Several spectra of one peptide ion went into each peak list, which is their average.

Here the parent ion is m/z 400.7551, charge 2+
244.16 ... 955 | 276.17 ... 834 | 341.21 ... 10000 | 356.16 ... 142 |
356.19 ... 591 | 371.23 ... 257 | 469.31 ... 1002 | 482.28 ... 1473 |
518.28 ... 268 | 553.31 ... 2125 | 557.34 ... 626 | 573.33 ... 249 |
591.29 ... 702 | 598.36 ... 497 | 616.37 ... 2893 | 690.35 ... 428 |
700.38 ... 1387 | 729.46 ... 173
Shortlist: {"AIFKPPK": 0.99}
Chemical formula: C40H65N9O8
Calculated mass: 799.4956 Da
Matched intensity: 67%
Residues the ladder does not order: P6-K7
Peak assignments: 244.16 -> y2+ | 276.17 -> internal FK | 341.21 -> y3+ | 469.31 -> y4+ | 557.34 -> b5+ | 616.37 -> y5+ | 729.46 -> y6+

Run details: The sample originates from Zea mays. Fragmentation was carried out by CID.